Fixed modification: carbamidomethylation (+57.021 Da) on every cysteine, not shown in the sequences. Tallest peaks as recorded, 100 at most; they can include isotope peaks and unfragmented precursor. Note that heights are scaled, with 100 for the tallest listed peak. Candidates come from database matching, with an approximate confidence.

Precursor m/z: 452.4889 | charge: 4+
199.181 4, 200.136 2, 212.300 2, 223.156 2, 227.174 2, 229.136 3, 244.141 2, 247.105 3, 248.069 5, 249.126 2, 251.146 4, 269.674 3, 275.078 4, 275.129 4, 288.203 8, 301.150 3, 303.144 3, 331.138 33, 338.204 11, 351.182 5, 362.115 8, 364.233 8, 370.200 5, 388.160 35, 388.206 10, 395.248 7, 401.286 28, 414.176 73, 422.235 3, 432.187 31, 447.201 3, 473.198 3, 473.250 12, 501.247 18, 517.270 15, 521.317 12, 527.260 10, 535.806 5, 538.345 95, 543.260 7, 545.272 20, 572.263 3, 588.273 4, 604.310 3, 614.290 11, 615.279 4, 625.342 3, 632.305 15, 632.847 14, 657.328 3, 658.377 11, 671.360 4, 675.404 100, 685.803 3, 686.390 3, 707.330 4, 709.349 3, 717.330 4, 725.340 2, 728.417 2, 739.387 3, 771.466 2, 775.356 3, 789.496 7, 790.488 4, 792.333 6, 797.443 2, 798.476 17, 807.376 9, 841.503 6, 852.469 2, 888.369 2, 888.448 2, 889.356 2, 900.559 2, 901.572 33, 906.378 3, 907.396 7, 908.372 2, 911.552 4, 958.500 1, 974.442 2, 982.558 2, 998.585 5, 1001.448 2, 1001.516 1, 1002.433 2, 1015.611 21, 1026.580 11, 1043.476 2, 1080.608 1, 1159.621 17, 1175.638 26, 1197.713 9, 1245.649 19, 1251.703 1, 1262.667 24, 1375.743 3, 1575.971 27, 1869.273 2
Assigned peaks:
ion	m/z
y2	288.203
y3	401.286
y4	538.345
y4++	269.674
y5	675.404
y5++	338.204
y7	901.572
y8	1015.611
y9	1175.638
y10	1262.667
y11	1375.743
b4	432.187
b5	545.272
b6	632.305
b7	792.333
b8	906.378
y4-NH3	521.317
y5-NH3	658.377
y6-NH3	771.466
y8-NH3	998.585
y10-NH3	1245.649
b3-H2O	331.138
b4-H2O	414.176
b5-H2O	527.260
b6-H2O	614.290
b6-NH3	615.279
b8-H2O	888.369
b8-NH3	889.356
b9-H2O	1001.448
b9-NH3	1002.433
a6	604.310
internal-LL-CO	199.181
internal-LL	227.174
internal-SC	248.069
internal-SCN	362.115
internal-LLH	364.233
internal-LHH	388.206
internal-CNLL	501.247
Best match: QGYT[Dehydrated]LSCNLLHHLLR - probable, 85%
Chemical formula: C80H127N25O21S
Precursor error: -5.2 ppm
Share of listed intensity explained: 67%
Cleavages seen: 9 of 14
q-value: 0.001
Taxon: Mus musculus
Stretches of unproven order: Q1-T4, L14-R15

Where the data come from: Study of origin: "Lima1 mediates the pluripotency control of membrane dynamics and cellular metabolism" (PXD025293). The sample derives from Mus musculus. Experimental condition: treatment: proximity-dependent biotinylation of Lima1 interactors; extract: anti-biotin antibody enrichment of biotinylated peptides. The protease here was trypsin. The instrument was timsTOF Pro. Note that fragments of known charge are reported as if singly charged.